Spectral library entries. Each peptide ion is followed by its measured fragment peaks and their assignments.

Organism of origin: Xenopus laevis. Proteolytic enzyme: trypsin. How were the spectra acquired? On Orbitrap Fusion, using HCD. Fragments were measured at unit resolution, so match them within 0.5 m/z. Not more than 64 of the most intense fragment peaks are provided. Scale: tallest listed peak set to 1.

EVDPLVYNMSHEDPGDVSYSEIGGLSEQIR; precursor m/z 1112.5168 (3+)
- mass 136.0, rel 0.093, ion Y immonium
- mass 175.1, rel 0.109, ion y(1)
- mass 183.1, rel 0.177
- mass 201.1, rel 0.192, ion a(2)
- mass 211.1, rel 0.215, ion b(2)-18
- mass 229.2, rel 0.072, ion b(2)
- mass 270.2, rel 0.093, ion y(2)-18
- mass 310.3, rel 0.105
- mass 326.1, rel 0.178, ion b(3)-18
- mass 341.2, rel 0.061
- mass 344.2, rel 0.062, ion b(3)
- mass 416.2, rel 0.084, ion y(3)
- mass 423.2, rel 0.145, ion b(4)-18
- mass 425.2, rel 0.075
- mass 508.2, rel 0.066
- mass 536.2, rel 0.125, ion b(5)-18
- mass 545.3, rel 0.076, ion y(4)
- mass 554.3, rel 0.138, ion b(5)
- mass 632.4, rel 0.260, ion y(5)
- mass 633.3, rel 0.085, ion y(5)+i
- mass 635.3, rel 0.078, ion b(6)-18
- mass 653.4, rel 0.133, ion b(6)
- mass 654.4, rel 0.069, ion b(6)+i
- mass 728.4, rel 0.136, ion y(6)-17
- mass 745.3, rel 0.096, ion y(6)
- mass 778.0, rel 0.058
- mass 785.9, rel 0.061
- mass 802.4, rel 0.314, ion y(7)
- mass 803.5, rel 0.155, ion y(7)+i
- mass 859.4, rel 1.000, ion y(8)
- mass 860.4, rel 0.445, ion y(8)+i
- mass 861.4, rel 0.117
- mass 877.2, rel 0.154
- mass 904.1, rel 0.082, ion y(17)^2
- mass 972.6, rel 0.355, ion y(9)
- mass 973.5, rel 0.195, ion y(9)+i
- mass 993.9, rel 0.054
- mass 1094.7, rel 0.082, ion y(20)^2
- mass 1101.6, rel 0.189, ion y(10)
- mass 1186.5, rel 0.163
- mass 1188.6, rel 0.353, ion y(11)
- mass 1189.6, rel 0.258, ion y(11)+i
- mass 1226.7, rel 0.054
- mass 1245.4, rel 0.075
- mass 1246.4, rel 0.053
- mass 1261.0, rel 0.091, ion y(23)^2
- mass 1333.6, rel 0.089
- mass 1342.4, rel 0.289, ion y(24)^2
- mass 1343.0, rel 0.115
- mass 1351.7, rel 0.166, ion y(12)
- mass 1352.7, rel 0.093
- mass 1392.0, rel 0.105, ion y(25)^2
- mass 1438.7, rel 0.222, ion y(13)
- mass 1439.7, rel 0.140, ion y(13)+i
- mass 1440.6, rel 0.063
- mass 1455.6, rel 0.064
- mass 1497.3, rel 0.212
- mass 1511.6, rel 0.058, ion b(13)-18
- mass 1529.6, rel 0.084, ion b(13)
- mass 1530.6, rel 0.075, ion b(13)+i
- mass 1538.7, rel 0.054
- mass 1554.8, rel 0.085
- mass 1806.9, rel 0.070, ion y(17)
- mass 1807.9, rel 0.085, ion y(17)+i
Probability correct: 0.99

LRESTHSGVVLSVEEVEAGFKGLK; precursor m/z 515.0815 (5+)
- mass 129.1, rel 0.422, ion y(1)-18
- mass 130.1, rel 0.239
- mass 147.1, rel 0.365, ion y(1)
- mass 158.1, rel 0.227
- mass 159.1, rel 0.406, ion y(3)^2
- mass 173.1, rel 0.216
- mass 201.1, rel 0.328
- mass 203.2, rel 0.351
- mass 213.1, rel 0.212
- mass 229.1, rel 0.170
- mass 231.1, rel 0.216
- mass 259.1, rel 0.177
- mass 327.3, rel 0.110
- mass 334.2, rel 0.122
- mass 340.1, rel 0.192
- mass 341.2, rel 0.159
- mass 348.9, rel 0.117
- mass 362.9, rel 0.103, ion b(6)^2
- mass 416.3, rel 0.266
- mass 425.6, rel 0.274
- mass 434.8, rel 0.856, ion b(8)^2
- mass 470.4, rel 0.981
- mass 484.1, rel 0.894, ion b(9)^2
- mass 484.8, rel 0.537
- mass 533.9, rel 1.000, ion b(10)^2
- mass 555.6, rel 0.699
- mass 556.4, rel 0.236
- mass 594.9, rel 0.300
- mass 603.9, rel 0.177, ion y(11)^2
- mass 624.8, rel 0.359, ion b(12)-18^2
- mass 625.8, rel 0.151
- mass 633.6, rel 0.120
- mass 649.5, rel 0.233, ion y(6)
- mass 650.4, rel 0.126, ion y(6)+i
- mass 720.4, rel 0.268, ion y(7)
- mass 721.5, rel 0.163, ion y(7)+i
- mass 723.4, rel 0.072
- mass 739.2, rel 0.071
- mass 765.7, rel 0.082
- mass 769.4, rel 0.117
- mass 815.2, rel 0.057
- mass 839.5, rel 0.089
- mass 849.4, rel 0.287, ion y(8)
- mass 850.5, rel 0.137, ion y(8)+i
- mass 856.1, rel 0.058
- mass 868.3, rel 0.058, ion b(8)
- mass 948.5, rel 0.134, ion y(9)
- mass 949.6, rel 0.084, ion y(9)+i
- mass 953.4, rel 0.042
- mass 957.5, rel 0.043
- mass 967.5, rel 0.038, ion b(9)
- mass 968.4, rel 0.065
- mass 1013.5, rel 0.038
- mass 1014.5, rel 0.032
- mass 1066.5, rel 0.038, ion b(10)
- mass 1077.5, rel 0.065, ion y(10)
- mass 1078.6, rel 0.049, ion y(10)+i
- mass 1080.5, rel 0.046
- mass 1109.7, rel 0.074
- mass 1110.6, rel 0.173
- mass 1111.5, rel 0.133
- mass 1184.5, rel 0.021
- mass 1206.7, rel 0.042, ion y(11)
- mass 1207.6, rel 0.037, ion y(11)+i
Probability correct: 0.99